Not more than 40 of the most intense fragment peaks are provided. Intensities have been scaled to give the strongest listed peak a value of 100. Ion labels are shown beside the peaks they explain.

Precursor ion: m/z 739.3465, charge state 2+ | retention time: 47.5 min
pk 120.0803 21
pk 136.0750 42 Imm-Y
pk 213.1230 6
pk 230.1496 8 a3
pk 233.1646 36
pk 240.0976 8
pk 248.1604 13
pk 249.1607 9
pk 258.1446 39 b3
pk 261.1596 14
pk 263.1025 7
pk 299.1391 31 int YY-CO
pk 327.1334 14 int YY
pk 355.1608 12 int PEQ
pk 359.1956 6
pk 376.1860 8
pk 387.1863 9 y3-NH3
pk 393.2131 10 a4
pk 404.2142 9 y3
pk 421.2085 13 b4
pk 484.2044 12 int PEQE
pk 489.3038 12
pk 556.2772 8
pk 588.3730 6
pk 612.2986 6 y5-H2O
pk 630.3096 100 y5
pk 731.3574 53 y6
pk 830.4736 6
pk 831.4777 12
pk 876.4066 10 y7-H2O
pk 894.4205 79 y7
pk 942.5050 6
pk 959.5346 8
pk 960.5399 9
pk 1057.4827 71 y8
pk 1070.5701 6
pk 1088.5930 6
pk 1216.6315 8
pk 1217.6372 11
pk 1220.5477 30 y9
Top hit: SGIYYYTPEQEK (almost certain)
Chemical formula: C68H96N14O23; Error: +0.8 ppm; Explained intensity: 71%; Residues whose order the peaks leave open: S1-I3, P8-E9, Q10-K12

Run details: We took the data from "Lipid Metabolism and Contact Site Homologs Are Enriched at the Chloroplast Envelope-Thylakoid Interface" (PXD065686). Organism of origin: Lathyrus oleraceus. Recorded for this sample: material: chloroplast membrane fraction; extract: sucrose gradient membrane fraction, in-gel tryptic digest. Proteins were subjected to digestion with trypsin. Run on Orbitrap Eclipse.